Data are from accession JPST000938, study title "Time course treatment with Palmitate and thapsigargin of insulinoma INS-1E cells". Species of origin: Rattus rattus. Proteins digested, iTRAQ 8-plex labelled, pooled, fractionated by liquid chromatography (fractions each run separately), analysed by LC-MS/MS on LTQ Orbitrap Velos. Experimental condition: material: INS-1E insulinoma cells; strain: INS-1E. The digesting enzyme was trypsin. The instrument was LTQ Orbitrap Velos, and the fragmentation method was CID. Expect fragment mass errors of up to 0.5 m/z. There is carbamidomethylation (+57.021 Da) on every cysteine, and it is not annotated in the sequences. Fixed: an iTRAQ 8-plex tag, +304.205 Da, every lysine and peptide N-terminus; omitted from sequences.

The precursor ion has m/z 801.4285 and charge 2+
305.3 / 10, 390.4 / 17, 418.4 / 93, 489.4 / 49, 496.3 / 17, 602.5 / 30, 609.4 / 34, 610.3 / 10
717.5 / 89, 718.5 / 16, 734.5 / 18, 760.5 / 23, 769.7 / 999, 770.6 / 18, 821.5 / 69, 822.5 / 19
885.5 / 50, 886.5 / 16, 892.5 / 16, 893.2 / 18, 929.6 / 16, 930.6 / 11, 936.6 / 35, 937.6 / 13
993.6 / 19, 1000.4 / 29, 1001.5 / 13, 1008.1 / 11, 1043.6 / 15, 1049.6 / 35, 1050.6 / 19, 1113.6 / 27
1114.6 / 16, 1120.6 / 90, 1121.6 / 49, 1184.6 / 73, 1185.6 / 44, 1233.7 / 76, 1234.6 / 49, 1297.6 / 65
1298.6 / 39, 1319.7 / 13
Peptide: LALDM(+15.99)EISAYR
ID confidence: very strong
Mods: oxidation on M5
Monoisotopic mass: 1600.8437 Da
Error: -0.8 ppm
Cleavages seen: 6 of 10
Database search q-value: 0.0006
Precursor neutral mass: 1600.842 Da
Order not fixed by the main ion series: M5-E6, S8-R11
Fragment ions:
390.4  a1
418.4  b1
489.4  b2
496.3  y4
602.5  b3
609.4  y5
610.3  y5 13C
717.5  b4
718.5  b4 13C
885.5  y7
886.5  y7 13C
993.6  b6
1000.4  y8
1001.5  y8 13C
1113.6  y9
1114.6  y9 13C
1184.6  y10
1185.6  y10 13C